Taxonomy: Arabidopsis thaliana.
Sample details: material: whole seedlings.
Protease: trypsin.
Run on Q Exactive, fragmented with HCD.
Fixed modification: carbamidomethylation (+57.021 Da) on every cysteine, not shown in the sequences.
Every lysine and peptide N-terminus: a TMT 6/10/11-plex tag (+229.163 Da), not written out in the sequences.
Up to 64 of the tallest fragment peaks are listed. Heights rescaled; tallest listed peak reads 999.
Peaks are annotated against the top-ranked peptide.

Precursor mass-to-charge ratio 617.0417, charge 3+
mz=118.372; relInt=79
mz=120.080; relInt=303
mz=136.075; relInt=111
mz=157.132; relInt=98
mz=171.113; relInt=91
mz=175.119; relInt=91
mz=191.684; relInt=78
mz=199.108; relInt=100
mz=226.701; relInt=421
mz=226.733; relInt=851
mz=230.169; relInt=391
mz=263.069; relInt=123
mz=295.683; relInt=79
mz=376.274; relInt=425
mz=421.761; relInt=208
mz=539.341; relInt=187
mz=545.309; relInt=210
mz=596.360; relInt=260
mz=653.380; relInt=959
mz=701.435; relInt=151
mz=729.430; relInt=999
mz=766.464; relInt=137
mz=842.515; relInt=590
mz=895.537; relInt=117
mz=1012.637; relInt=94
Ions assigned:
376.274 → y1 +K
539.341 → y2 +Y
596.360 → y3 +G
653.380 → y4 +G
766.464 → y5 +I
545.309 → b3 +LSD
729.430 → b5 +AI
842.515 → b6 +L
701.435 → a5
171.113 → int. LG
136.075 → immonium Y
230.169 → cleaved tag
Putative peptide: LSDAILLGAIGGYK
Certainty: firm
Precursor mass error: -5.1 ppm | Share of listed intensity explained: 63% | Bonds covered: 8 of 13 | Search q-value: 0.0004 | Observed mass: 1848.103 Da